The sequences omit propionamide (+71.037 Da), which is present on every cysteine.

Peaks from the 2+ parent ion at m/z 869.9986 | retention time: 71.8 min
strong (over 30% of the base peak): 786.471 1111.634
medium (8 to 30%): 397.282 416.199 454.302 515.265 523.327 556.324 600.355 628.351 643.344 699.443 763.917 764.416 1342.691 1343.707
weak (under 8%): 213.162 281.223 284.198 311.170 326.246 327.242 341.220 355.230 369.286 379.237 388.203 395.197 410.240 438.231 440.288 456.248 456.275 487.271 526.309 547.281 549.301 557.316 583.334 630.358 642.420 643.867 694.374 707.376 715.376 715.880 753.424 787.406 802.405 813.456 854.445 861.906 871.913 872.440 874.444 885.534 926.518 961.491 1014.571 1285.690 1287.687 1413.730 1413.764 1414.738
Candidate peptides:
1. IVLAGCPEVSGPTLLAK (confidence 99%)
Mods: only the fixed ones | Molecular formula: C78H135N19O23S | Protein: Trans-3-hydroxy-L-proline dehydratase (L3HYPDH, Q96EM0) | Residues: 34-50
Annotated peaks: 1111.634 y11; 786.471 y8; 628.351 b6; 764.416 y15²⁺ iso1; 600.355 a6; 699.443 y7; 556.324 y11²⁺; 397.282 b4; 1342.691 y13; 643.344 y12²⁺; 763.917 y15²⁺; 454.302 b5; 416.199 internal-LAGC; 885.534 y9; 341.220 internal-VLAG; 326.246 b3; 1414.738 y14 iso1; 213.162 b2; 1413.730 y14; 813.456 y16²⁺; 1014.571 y10; 369.286 a4; 284.198 internal-VLA; 707.376 y14²⁺; 642.420 y6; 1285.690 y12; 854.445 b8

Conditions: Sample: Homo sapiens. The sample: material: cerebral cortex; clinical group: Alzheimer disease; extract: sarkosyl-insoluble fraction. Digestion of the proteins employed trypsin. Acquisition was done on timsTOF Pro.